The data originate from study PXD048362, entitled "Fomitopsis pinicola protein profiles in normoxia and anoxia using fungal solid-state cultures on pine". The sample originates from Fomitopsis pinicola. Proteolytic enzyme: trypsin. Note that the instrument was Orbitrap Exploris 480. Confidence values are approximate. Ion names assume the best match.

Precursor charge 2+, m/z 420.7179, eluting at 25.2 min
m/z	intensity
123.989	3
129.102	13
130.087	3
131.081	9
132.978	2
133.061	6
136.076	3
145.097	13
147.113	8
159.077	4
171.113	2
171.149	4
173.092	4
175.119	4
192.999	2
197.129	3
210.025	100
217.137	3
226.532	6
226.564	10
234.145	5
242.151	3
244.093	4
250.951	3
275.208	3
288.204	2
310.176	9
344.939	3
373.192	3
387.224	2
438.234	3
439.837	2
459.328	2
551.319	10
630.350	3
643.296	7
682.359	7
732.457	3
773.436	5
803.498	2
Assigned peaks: 129.10 = y1-H2O, 130.09 = y1-NH3, 131.08 = a2, 136.08 = Imm-Y, 147.11 = y1, 159.08 = b2, 310.18 = y2, 373.19 = int. MLQ, 438.23 = y3, 551.32 = y4, 682.36 = y5
Top candidate: GTMLQYK
How sure: 98%
PTMs: none; Precursor error: +0.1 ppm; Matched intensity: 26%; Bonds covered: 5 of 6; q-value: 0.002; Neutral mass: 839.421 Da; Order not shown by the fragments: G1-T2